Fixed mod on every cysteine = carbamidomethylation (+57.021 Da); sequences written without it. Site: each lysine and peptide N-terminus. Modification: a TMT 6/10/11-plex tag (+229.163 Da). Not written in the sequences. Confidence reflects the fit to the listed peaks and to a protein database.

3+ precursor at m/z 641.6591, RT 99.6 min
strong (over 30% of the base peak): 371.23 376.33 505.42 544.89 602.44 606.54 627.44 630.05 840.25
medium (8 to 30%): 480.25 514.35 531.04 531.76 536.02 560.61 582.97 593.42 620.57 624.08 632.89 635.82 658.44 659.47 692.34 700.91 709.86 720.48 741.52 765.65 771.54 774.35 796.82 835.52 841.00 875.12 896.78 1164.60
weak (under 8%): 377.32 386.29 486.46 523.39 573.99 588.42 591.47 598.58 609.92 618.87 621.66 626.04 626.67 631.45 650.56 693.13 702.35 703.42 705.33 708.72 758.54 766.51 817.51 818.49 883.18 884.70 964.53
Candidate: FHINW(diox)EDNTEK [fairly high]
Mods: dioxidation on W5
Chemical formula: C80[13C]8H129N19[15N]2O27
Calculated mass: 1921.9576 Da
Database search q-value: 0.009
From protein: Histone chaperone ASF1A (ASF1A, Q9Y294)
Organism: Homo sapiens
Order not fixed by the main ion series: none
Annotation: y(1) 376.33 | y(2) 505.42 | y(3) 606.54 | y(4) 720.48 | y(5) 835.52 | y(6) 964.53 | y(9)^2 705.33 | b(1) 377.32 | b(2) 514.35 | b(3) 627.44 | b(4) 741.52 | b(4)^2 371.23 | b(5)^2 480.25 | b(6)^2 544.89 | b(7)^2 602.44 | b(8)^2 659.47 | b(9)^2 709.86 | y(3)-H2O 588.42 | y(4)-NH3 703.42 | y(5)-H2O 817.51 | y(5)-NH3 818.49 | y(7)-H2O 1164.60 | y(7)-H2O^2 582.97 | b(6)-H2O^2 536.02 | b(7)-H2O^2 593.42 | b(9)-H2O^2 700.91 | a(2) 486.46 | b(10)-H2O^2 or y(10)-NH3^2 765.65 | b(10)^2 or y(10)^2 774.35 | precursor-H2O^3 635.82

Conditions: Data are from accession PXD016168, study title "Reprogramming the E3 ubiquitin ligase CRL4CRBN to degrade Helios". This sample is of Homo sapiens origin. Conditions of this sample: run type: fraction series; strain: Jurkat; material: cells; health: T-cell acute lymphoblastic leukemia cell line; time: 4 hours; tmt channels: vehicle (DMSO) x3, ALV1 1 µM, ALV2 1 µM; fraction: 12. Protease: trypsin. Setup: Orbitrap Fusion Lumos, CID. Expect fragment mass errors of up to 0.5 m/z.